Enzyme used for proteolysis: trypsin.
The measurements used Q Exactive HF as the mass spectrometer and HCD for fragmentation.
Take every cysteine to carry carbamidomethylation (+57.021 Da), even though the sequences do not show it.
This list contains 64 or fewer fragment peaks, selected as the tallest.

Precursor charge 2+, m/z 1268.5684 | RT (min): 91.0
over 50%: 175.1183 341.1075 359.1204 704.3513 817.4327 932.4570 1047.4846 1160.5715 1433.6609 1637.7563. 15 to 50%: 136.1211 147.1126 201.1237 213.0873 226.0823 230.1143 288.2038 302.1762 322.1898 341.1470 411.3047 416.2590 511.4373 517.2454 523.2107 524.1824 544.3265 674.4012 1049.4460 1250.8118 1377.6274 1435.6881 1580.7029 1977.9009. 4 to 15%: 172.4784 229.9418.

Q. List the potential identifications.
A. ENDLSPDQGFGSEIDDLCQQIR
Probability: 0.99
Runners-up: none

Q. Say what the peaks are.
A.
| m/z | ion |
|---|---|
| 175.1183 | y1 |
| 201.1237 | internal-LS |
| 213.0873 | internal-PD |
| 226.0823 | b2-H2O |
| 288.2038 | y2 |
| 341.1075 | b3-H2O |
| 341.1470 | internal-PDQ |
| 359.1204 | b3 |
| 416.2590 | y3 |
| 544.3265 | y4 |
| 704.3513 | y5 |
| 817.4327 | y6 |
| 932.4570 | y7 |
| 1047.4846 | y8 |
| 1160.5715 | y9 |
| 1433.6609 | y12 |
| 1637.7563 | y14 |
| 1977.9009 | y17 |

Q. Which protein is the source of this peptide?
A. Annexin (PTTT1_LOCUS43876, A0A8J9TVY7), residues 12 to 33.

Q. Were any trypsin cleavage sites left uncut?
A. No missed cleavages.

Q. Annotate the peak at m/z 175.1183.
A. m/z 175.1183 is assigned as y1, that is, the last residue (R), charge 1+.